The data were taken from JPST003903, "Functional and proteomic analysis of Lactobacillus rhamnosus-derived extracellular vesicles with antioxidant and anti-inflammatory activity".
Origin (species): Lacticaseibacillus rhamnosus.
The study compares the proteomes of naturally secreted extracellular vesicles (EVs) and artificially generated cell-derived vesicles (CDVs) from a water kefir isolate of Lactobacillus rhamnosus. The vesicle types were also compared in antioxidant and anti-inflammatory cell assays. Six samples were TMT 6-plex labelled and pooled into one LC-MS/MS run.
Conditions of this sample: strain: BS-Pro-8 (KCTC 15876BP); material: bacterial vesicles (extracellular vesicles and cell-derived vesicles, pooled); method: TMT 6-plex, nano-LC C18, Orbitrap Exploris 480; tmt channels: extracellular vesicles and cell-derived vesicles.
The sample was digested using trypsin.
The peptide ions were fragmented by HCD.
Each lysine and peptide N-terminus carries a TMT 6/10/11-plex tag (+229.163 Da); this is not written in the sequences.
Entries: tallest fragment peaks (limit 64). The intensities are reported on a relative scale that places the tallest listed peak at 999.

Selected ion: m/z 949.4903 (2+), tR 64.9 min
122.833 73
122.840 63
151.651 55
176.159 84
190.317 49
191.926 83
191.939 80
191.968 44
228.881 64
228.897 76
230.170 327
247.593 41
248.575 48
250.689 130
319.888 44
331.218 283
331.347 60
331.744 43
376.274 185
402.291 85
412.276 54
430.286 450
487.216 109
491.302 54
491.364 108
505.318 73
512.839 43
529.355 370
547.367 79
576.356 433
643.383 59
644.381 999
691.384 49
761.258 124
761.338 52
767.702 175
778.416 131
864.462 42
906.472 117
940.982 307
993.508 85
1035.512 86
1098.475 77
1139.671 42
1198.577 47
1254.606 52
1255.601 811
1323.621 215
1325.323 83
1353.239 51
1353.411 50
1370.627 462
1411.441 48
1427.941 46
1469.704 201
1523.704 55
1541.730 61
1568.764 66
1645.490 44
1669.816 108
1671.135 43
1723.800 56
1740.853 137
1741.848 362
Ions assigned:
230.170,tag ion
331.218,b1
376.274,y1
402.291,a2
412.276,b2-H2O
430.286,b2
505.318,y2
529.355,b3
576.356,y3
691.384,y4
778.416,y5
906.472,y6
940.982,prec-NH3 2+
1035.512,y7
1198.577,y8
1255.601,y9
First choice: TVVNGYEQSDAEK
Match confidence: good
Other possibilities: none
Modifications: only the fixed ones | Precursor mass error: -9.2 ppm | Intensity explained: 42% | Backbone bonds with an ion: 12 of 12 | Precursor neutral mass: 1896.966 Da | Stretches of unproven order: none